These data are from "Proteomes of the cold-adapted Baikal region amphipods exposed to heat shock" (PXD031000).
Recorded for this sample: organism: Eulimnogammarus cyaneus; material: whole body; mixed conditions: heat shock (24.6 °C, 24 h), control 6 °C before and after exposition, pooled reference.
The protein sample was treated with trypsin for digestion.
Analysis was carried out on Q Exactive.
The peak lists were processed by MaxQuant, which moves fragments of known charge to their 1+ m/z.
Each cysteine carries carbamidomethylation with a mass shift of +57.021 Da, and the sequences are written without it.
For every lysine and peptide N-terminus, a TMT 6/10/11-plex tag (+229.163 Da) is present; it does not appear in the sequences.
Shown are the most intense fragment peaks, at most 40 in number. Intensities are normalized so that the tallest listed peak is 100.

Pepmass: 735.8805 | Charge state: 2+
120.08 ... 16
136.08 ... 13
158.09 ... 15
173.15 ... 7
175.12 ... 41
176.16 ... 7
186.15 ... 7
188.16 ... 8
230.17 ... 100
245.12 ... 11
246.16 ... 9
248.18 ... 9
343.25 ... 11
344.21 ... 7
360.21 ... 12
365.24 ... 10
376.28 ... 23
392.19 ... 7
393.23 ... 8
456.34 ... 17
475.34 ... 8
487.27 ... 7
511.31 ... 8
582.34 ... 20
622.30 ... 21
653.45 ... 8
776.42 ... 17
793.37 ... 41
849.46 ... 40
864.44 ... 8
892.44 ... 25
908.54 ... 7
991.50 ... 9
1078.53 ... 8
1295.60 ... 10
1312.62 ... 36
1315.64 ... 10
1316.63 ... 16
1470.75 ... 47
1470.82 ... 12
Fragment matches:
* 175.12 = y_1
* 849.46 = y_8
* 1078.53 = y_10
* 393.23 = b_1
* 622.30 = b_3
* 793.37 = b_5
* 892.44 = b_6
* 991.50 = b_7
* 158.09 = y_1-NH3
* 245.12 = y_2-NH3
* 392.19 = y_3-NH3
* 365.24 = a_1
* 864.44 = a_6
* 1470.75 = precursor
* 120.08 = imm F
* 136.08 = imm Y
* 230.17 = intact tag
Best match: YNDGNVVAFSR, high, 99%
Error: -0.1 ppm | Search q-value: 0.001 | Stretches of unproven order: N2-D3, G4-N5, A8-S10